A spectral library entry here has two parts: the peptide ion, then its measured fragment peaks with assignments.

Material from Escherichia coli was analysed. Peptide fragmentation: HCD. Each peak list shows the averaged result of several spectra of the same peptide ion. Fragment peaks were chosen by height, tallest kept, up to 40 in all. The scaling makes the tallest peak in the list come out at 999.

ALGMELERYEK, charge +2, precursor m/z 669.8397
104.054  101 [imm. M]
110.072  138
120.081  138
129.103  329 [y1-H2O]
130.087  137 [y1-NH3]
136.076  113 [imm. Y]
147.113  222 [y1]
157.134  736 [a2]
169.134  143
175.120  112
183.150  251
185.129  287 [b2]
185.166  108
197.129  161
201.124  137
211.145  255
213.161  133
217.119  229
229.119  167
242.115  127
242.151  330 [b3]
244.130  194
300.156  117
309.201  99
314.172  564
328.189  267
361.028  105
368.238  105
441.267  134
457.242  241
459.265  129
555.317  206
556.318  693
577.781  286 [y9^2]
634.325  117 [y10^2]
641.399  999
724.363  125 [y5]
837.450  196 [y6]
966.491  266 [y7]
1154.556  517 [y9]
P(correct): 0.99

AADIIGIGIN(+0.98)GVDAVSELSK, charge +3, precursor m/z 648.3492
136.076  192
143.082  237 [b2]
143.118  758
147.113  175 [y1]
159.077  92
175.119  115
185.165  92
201.123  283 [internal-LS]
212.103  82
217.081  82 [internal-SE]
228.134  190 [internal-GIG]
232.141  94
234.145  295 [y2]
244.129  90
258.108  896 [b3]
284.161  192
313.223  127
343.198  434 [a4]
347.229  212 [y3]
371.192  497 [b4]
387.150  101 [internal-N(+0.98)GVD]
410.202  106
414.236  102
428.212  179
476.272  125 [y4]
484.210  91
484.279  105 [b5]
541.298  324 [b6]
563.303  699 [y5]
598.319  83
654.384  123 [b7]
662.372  451 [y6]
711.403  118 [b8]
733.409  370 [y7]
848.435  999 [y8]
947.504  123 [y9]
1004.526  212 [y10]
1038.569  129
1119.553  556 [y11]
1289.662  116 [y13]
P(correct): 0.99

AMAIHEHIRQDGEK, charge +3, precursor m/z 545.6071
127.087  999
129.102  354 [y1-H2O]
130.086  246 [y1-NH3]
136.075  57
147.113  312 [y1]
155.081  49
157.133  185 [internal-AI-CO]
158.092  50
175.090  635 [a2]
175.119  288
185.128  70 [internal-AI]
202.082  85
203.085  543 [b2]
203.102  62
223.155  51
249.097  76
274.122  256 [b3]
322.186  102 [internal-AIH]
333.177  240 [y3]
399.150  74
451.229  63 [internal-AIHE]
516.250  101
528.261  89
537.261  65
556.281  64 [y9^2]
624.805  217 [y10^2]
637.323  72
681.348  77 [y11^2]
716.864  179 [y12^2]
732.364  77 [y6]
845.446  54 [y7]
916.434  86
982.502  125 [y8]
983.486  63
1111.546  87 [y9]
P(correct): 0.99